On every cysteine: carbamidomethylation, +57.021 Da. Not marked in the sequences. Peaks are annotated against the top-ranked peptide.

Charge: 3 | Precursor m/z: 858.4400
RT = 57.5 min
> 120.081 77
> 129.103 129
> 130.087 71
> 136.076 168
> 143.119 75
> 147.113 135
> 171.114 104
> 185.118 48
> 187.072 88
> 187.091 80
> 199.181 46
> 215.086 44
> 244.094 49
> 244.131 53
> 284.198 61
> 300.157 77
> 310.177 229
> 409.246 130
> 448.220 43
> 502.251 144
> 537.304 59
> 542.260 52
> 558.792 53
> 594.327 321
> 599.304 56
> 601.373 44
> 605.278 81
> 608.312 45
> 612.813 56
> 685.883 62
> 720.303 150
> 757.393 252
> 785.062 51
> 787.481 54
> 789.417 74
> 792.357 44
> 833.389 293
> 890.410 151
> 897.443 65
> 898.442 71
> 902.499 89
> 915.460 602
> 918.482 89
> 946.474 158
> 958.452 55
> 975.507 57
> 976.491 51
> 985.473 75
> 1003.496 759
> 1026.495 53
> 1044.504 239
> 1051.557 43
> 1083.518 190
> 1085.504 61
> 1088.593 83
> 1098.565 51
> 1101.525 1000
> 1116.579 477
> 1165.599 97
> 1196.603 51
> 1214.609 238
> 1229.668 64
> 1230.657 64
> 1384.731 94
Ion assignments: y1 147.113, y2 310.177, y3 409.246, y4 537.304, y5 594.327, y6 757.393, y8 915.460, y9 1044.504, y10 1101.525, y11 1214.609, y1-H2O 129.103, y1-NH3 130.087, y8-H2O 897.443, y8-NH3 898.442, y9-H2O 1026.495, y10-H2O 1083.518, y10-H2O++ 542.260, y11-H2O 1196.603, int(IG-CO) 143.119, int(IG) 171.114, int(GE) 187.072, int(GEG) 244.094, int(DK) 244.131, int(IIG) 284.198, int(IGE) 300.157, int(YGQV) 448.220, Imm-F 120.081, Imm-Y 136.076
Top candidate: [Acetyl]-RCVDKFDIIGIIGEGTYGQVYK
Confidence: 98%
Theoretical neutral mass: 2572.2996 Da | Precursor mass error: -0.5 ppm | Matched intensity: 54% | Backbone bonds with an ion: 10 of 21 | Observed mass: 2572.298 Da | Order not fixed by the main ion series: R1-I11, G15-T16

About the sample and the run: Species sampled: Homo sapiens. Digestion enzyme: trypsin. Frag. method: HCD.